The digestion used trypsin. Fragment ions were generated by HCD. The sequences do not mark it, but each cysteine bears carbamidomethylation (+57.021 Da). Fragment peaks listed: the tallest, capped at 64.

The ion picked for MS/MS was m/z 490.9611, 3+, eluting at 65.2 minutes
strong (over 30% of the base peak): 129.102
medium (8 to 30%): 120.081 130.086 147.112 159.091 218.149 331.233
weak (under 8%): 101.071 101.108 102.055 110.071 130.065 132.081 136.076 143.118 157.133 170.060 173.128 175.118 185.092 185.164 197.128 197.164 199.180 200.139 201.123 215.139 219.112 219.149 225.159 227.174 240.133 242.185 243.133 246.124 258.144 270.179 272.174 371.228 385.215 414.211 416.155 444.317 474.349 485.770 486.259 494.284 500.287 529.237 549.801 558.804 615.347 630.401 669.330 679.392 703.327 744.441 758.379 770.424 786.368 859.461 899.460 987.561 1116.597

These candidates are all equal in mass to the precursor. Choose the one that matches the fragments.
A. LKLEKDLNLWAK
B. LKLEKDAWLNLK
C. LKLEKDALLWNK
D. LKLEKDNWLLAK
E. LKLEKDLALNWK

D, sequence LKLEKDNWLLAK.

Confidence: secure, 99%
Assigned peaks:
129.102	y1-H2O
147.112	y1
218.149	y2
130.086	y1-NH3
159.091	Imm-W
331.233	y3
859.461	y7
444.317	y4
494.284	y8²⁺
242.185	b2
102.055	Imm-E
987.561	y8
615.347	y10²⁺
201.123	y2-NH3
416.155	internal-DNW
630.401	y5
549.801	y9-H2O²⁺
200.139	y2-H2O
485.770	y8-NH3²⁺
1116.597	y9
744.441	y6
529.237	internal-DNWL
101.108	Imm-K
225.159	b2-NH3
679.392	y11²⁺
414.211	internal-NWL
558.804	y9²⁺
371.228	internal-KLE